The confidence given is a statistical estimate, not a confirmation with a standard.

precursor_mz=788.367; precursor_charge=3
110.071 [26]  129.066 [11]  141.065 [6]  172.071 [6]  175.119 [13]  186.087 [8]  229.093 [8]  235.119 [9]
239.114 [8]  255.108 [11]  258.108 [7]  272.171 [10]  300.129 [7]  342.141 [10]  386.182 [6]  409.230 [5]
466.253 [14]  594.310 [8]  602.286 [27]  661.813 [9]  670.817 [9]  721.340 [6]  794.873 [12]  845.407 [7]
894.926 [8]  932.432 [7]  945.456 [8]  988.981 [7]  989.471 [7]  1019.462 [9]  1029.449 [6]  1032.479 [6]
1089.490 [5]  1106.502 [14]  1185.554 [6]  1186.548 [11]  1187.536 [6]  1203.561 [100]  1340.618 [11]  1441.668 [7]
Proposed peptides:
#1 AGGNSSTSIFTHPSSSGGHQGPHR | 99%
PTMs: none
Chemical formula: C97H147N35O35
Explained intensity: 87%
Bonds covered: 18 of 23
Peak labels: 110.071 -> imm H | 129.066 -> b2 | 172.071 -> int. GN | 175.119 -> y1 | 186.087 -> b3 | 229.093 -> int. GGN | 235.119 -> int. HP | 239.114 -> int. TH | 300.129 -> b4 | 386.182 -> y7-NH3(2+) | 409.230 -> y3 | 466.253 -> y4 | 594.310 -> y5 | 602.286 -> y12(2+) | 661.813 -> y13-H2O(2+) | 670.817 -> y13(2+) | 721.340 -> y14(2+) | 794.873 -> y15(2+) | 845.407 -> y8 | 894.926 -> y17(2+) | 932.432 -> y9 | 945.456 -> y18(2+) | 988.981 -> y19(2+) | 1019.462 -> y10 | 1032.479 -> y20(2+) | 1089.490 -> y21(2+) | 1106.502 -> y11 | 1185.554 -> y12-H2O | 1186.548 -> y12-NH3 | 1203.561 -> y12 | 1340.618 -> y13 | 1441.668 -> y14

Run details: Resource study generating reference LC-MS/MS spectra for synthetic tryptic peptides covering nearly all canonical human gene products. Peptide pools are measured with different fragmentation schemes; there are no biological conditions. Fragmentation mode: HCD. Origin: chemical peptide synthesis.